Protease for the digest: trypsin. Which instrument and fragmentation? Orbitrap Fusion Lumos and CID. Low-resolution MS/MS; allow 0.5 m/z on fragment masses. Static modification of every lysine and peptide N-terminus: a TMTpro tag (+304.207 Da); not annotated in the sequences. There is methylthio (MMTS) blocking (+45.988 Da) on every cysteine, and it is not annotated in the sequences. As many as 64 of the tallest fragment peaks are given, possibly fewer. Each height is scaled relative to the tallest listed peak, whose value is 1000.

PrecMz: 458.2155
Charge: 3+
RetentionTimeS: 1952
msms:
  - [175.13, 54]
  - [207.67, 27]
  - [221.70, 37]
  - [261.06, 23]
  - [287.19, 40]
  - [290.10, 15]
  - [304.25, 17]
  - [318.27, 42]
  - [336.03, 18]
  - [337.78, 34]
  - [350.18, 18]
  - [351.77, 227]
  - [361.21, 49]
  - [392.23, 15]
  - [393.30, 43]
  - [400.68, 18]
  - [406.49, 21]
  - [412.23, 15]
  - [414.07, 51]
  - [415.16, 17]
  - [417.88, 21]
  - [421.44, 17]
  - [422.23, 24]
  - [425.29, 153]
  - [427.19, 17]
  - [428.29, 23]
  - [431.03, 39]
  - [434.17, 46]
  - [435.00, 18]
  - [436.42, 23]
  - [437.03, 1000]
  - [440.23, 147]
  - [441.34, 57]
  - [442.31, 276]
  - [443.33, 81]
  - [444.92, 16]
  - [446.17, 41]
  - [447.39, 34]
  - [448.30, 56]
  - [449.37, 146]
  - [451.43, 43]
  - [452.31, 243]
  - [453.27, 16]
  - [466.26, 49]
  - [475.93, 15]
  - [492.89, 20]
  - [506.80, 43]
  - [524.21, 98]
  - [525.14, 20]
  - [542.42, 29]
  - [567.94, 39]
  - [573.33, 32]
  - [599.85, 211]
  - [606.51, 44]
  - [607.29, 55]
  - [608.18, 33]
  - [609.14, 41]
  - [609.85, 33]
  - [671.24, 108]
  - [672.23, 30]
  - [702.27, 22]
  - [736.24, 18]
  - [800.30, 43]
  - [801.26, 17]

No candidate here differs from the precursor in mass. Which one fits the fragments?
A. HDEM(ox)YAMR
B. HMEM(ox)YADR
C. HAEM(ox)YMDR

Answer: B

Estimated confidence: confident
Marked peaks: 175.13: y1 | 287.19: b2(2+) | 351.77: b3(2+) | 361.21: y3 | 425.29: b4(2+) | 442.31: b1 | 443.33: b1 isotope | 452.31: precursor-18(3+) | 466.26: y7(2+) | 506.80: b5(2+) | 524.21: y4 | 525.14: y4 isotope | 542.42: b6(2+) | 573.33: b2 | 599.85: b7(2+) | 671.24: y5 | 672.23: y5 isotope | 702.27: b3 | 800.30: y6 | 801.26: y6 isotope